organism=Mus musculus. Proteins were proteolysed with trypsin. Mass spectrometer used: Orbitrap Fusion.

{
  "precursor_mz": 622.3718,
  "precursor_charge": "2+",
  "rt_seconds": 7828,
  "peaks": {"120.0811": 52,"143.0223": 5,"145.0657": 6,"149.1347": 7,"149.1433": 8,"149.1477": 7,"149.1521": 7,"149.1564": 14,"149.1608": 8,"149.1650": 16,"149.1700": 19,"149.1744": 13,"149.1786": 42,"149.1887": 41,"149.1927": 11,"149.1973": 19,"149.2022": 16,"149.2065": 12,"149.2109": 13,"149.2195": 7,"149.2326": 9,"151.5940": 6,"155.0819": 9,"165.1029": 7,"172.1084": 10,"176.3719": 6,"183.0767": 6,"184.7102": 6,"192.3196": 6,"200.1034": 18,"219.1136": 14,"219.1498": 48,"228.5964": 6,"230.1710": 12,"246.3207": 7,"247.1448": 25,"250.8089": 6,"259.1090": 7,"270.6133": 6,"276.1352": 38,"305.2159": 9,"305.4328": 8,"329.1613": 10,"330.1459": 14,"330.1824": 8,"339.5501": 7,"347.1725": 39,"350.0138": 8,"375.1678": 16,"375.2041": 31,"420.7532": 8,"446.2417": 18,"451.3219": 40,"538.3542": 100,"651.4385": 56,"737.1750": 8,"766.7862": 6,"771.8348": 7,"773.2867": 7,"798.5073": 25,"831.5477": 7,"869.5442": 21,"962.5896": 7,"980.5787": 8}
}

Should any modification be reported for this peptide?
Yes, as follows: a TMTpro tag on K8.

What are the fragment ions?
120.0811	F immonium
172.1084	internal QA-CO
200.1034	internal QA
219.1136	internal AF
219.1498	a2
247.1448	b2
276.1352	internal FQ
305.2159	whole tag
347.1725	internal FQA
375.2041	b3
446.2417	b4
451.3219	y1
538.3542	y2
651.4385	y3
798.5073	y4
869.5442	y5
980.5787	y6-NH3

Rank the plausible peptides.
VFQAFLSK(tmtpro) [99%]